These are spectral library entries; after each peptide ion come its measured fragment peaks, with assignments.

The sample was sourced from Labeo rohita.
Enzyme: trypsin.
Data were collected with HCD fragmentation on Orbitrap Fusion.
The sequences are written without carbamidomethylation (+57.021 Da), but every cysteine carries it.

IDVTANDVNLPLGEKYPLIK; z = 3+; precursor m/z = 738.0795
101.070 [9]
110.070 [9]
120.080 [13]
129.101 [20] "y1-H2O"
130.085 [9] "y1-NH3"
136.074 [16] "Y immonium"
147.112 [20] "y1"
159.091 [26]
173.127 [9]
173.473 [100]
175.118 [8]
183.112 [14]
187.107 [10]
201.122 [43] "a2"
215.137 [13]
229.117 [60] "b2"
230.076 [8]
243.133 [13]
260.196 [11] "y2"
297.156 [12]
301.112 [12] "internal AND"
328.184 [8] "b3"
372.149 [8]
402.157 [11] "internal TAND"
411.220 [8] "b4-H2O"
429.211 [15]
470.330 [25] "y4"
579.346 [14] "y10^2"
606.317 [8]
688.359 [8] "internal PLGEKY"
691.376 [8]
692.905 [9] "y12^2"
705.362 [11]
719.330 [18]
728.357 [9]
729.344 [9] "b7"
793.387 [10]
800.459 [8]
832.408 [15]
848.451 [9] "y15-NH3^2"
856.969 [17] "y15^2"
861.397 [8]
871.442 [11]
892.497 [14] "y16^2"
933.457 [38]
943.010 [19] "y17^2"
947.527 [10]
974.490 [9]
987.992 [9]
990.517 [13]
992.536 [11] "y18^2"
993.060 [9]
1003.545 [8]
1011.580 [9]
1034.539 [12]
1036.529 [10]
1046.533 [15]
1048.478 [10]
1056.562 [11]
1157.681 [72] "y10"
1199.601 [8]
1232.606 [11]
1299.709 [13]
1384.805 [18] "y12"
Confidence: 99%

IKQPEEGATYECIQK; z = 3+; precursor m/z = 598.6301
101.070 [11] "Q immonium"
102.054 [12] "E immonium"
110.070 [8]
120.080 [17]
129.101 [76] "y1-H2O"
130.085 [11] "y1-NH3"
133.042 [8] "C(cam) immonium"
136.075 [51] "Y immonium"
147.112 [28] "y1"
173.469 [100]
175.118 [8]
185.090 [6]
199.107 [9]
207.112 [8]
215.138 [10]
227.101 [11]
237.122 [19]
240.133 [9]
242.186 [12] "b2"
244.164 [49]
257.159 [8] "y2-H2O"
258.143 [18] "y2-NH3"
265.116 [7]
267.107 [10]
275.169 [11] "y2"
304.161 [7]
329.192 [7]
348.117 [7]
370.242 [20] "b3"
395.164 [11]
420.697 [9] "y6^2"
546.292 [7]
548.281 [23] "y4"
589.293 [7]
590.353 [13]
590.847 [22]
591.277 [7]
600.308 [14]
600.374 [15]
616.339 [13]
617.331 [7]
660.306 [9]
677.323 [44] "y5"
704.308 [7] "y12-NH3^2"
717.381 [18]
734.324 [15]
742.394 [7]
758.838 [7]
768.344 [12]
777.420 [12]
782.403 [8] "b7"
818.420 [14]
828.471 [16]
833.386 [8]
840.387 [33] "y6"
853.430 [7] "b8"
854.444 [7]
919.463 [9]
936.454 [9]
937.457 [23] "b9-NH3"
941.433 [22] "y7"
955.475 [60]
956.497 [24]
1051.486 [9] "y9-H2O"
Confidence: 99%